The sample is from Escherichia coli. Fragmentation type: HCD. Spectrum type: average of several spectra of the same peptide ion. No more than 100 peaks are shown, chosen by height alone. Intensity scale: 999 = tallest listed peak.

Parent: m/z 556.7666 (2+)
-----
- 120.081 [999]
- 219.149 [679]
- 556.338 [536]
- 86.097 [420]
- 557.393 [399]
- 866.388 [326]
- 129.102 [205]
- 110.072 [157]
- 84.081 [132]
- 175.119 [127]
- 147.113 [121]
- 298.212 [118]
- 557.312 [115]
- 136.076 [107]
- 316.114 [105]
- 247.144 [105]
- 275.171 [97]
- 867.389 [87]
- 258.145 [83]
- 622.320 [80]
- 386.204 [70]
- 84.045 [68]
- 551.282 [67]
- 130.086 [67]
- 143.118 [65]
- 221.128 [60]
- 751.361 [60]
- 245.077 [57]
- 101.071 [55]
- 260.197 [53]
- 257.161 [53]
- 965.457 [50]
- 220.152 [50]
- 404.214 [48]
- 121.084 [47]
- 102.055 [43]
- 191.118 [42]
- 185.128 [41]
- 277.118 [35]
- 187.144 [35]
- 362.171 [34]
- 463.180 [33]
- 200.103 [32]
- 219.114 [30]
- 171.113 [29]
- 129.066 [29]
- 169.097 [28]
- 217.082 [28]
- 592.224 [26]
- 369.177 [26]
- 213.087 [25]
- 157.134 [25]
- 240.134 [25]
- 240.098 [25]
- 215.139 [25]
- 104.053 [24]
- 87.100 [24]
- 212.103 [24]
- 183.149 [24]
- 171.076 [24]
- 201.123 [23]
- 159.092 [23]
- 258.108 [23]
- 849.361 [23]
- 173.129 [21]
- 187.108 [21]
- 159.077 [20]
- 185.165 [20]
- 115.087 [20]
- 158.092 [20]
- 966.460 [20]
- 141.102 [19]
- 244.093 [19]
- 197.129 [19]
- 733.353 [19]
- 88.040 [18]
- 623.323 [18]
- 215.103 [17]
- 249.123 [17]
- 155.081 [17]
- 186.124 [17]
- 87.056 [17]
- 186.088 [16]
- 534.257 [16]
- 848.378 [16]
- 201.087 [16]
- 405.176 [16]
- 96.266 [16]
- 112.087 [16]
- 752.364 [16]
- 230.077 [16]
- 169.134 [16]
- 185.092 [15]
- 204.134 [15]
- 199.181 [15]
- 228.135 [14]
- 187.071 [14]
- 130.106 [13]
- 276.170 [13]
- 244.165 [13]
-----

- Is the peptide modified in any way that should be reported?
  No, nothing to report.

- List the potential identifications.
    FVDEAFEQK: 99%

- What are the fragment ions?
  147.11 [y1], 275.17 [y2], 404.21 [y3], 551.28 [y4], 622.32 [y5], 751.36 [y6], 866.39 [y7], 965.46 [y8], 247.14 [b2], 362.17 [b3], 129.10 [y1-H2O], 130.09 [y1-NH3], 257.16 [y2-H2O], 258.15 [y2-NH3], 386.20 [y3-H2O], 534.26 [y4-NH3], 733.35 [y6-H2O], 848.38 [y7-H2O], 849.36 [y7-NH3], 219.15 [a2], 187.11 [internal VD-CO], 191.12 [internal AF-CO], 201.09 [internal EA], 215.10 [internal VD], 217.08 [internal DE-CO], 219.11 [internal AF], 240.10 [internal EQ-H2O], 245.08 [internal DE], 249.12 [internal FE-CO], 258.11 [internal EQ], 277.12 [internal FE], 316.11 [internal DEA], 405.18 [internal FEQ], 463.18 [internal DEAF], 84.05 [immonium E-H2O], 84.08 [immonium K-NH3], 88.04 [immonium D], 101.07 [immonium Q], 102.06 [immonium E], 120.08 [immonium F], 121.08 [immonium F 13C], 130.11 [y1-H2O 13C], 220.15 [a2 13C], 276.17 [y2 13C], 623.32 [y5 13C], 752.36 [y6 13C], 867.39 [y7 13C], 966.46 [y8 13C]

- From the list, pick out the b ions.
  b2 and b3.

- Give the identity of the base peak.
  m/z: 120.081 | Ion: immonium F | Description: the immonium ion of phenylalanine